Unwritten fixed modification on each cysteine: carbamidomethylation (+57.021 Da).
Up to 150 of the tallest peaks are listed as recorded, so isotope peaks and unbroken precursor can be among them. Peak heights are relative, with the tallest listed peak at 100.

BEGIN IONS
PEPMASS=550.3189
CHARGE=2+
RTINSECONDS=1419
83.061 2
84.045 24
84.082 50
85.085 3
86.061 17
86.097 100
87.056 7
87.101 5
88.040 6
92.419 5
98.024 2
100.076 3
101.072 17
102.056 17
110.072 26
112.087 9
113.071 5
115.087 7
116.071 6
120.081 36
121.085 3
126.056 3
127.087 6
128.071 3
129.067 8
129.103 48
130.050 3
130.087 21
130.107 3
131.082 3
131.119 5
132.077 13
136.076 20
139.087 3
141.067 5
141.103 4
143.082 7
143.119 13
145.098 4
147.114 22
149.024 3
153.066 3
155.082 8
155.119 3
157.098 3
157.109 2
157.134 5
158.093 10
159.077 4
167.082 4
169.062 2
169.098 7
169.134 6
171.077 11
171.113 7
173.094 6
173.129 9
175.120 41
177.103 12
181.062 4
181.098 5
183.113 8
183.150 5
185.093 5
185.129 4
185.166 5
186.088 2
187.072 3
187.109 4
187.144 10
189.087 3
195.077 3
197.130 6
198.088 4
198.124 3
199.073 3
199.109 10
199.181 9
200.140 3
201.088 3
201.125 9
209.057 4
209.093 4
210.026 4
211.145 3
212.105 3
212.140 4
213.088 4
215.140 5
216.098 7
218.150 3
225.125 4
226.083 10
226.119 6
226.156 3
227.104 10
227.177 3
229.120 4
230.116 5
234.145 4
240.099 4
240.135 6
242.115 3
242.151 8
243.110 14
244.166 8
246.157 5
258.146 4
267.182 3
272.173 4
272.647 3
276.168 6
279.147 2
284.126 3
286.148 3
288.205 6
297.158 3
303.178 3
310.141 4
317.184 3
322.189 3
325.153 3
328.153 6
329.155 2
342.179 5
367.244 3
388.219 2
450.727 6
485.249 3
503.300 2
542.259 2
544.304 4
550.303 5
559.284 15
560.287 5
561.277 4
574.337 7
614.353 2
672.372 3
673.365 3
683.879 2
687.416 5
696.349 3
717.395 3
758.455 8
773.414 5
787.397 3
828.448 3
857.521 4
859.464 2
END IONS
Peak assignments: 175.12: y1 +R, 303.18: y2 +Q, 503.30: y4 +VT, 574.34: y5 +A, 687.42: y6 +I, 758.46: y7 +A, 857.52: y8 +V, 243.11: b2 +NQ, 342.18: b3 +V, 157.11: y1-18, 158.09: y1-17, 226.08: b2-17, 325.15: b3-17, 87.06: a1, 84.05: Q-17 immonium, 86.10: L/I immonium, 101.07: Q immonium, 112.09: R-17 immonium, 87.10: L/I immonium iso1
Interpretation: NQVAIAVTQR
Probability: 98%
Other contenders: none
PTMs: none
Formula: C46H82N16O15
Intensity explained: 25%
Protein: CD109 antigen (CD109, H0VAE7)
Position in protein: 363-372
Order not shown by the fragments: N1-Q2, V7-T8

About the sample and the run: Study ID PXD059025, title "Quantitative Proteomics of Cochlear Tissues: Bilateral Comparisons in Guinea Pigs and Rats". The study's record names Rattus norvegicus and Cavia porcellus. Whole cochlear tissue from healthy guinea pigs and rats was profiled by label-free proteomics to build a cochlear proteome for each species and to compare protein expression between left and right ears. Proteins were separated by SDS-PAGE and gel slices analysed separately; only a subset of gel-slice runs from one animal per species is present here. Experimental condition: run type: fraction series; material: cochlea (whole tissue); health: healthy; extract: SDS-PAGE in-gel trypsin digest; fraction: gel slice 2. Protease: trypsin. Instrument used: Q Exactive. Fragmentation used: HCD.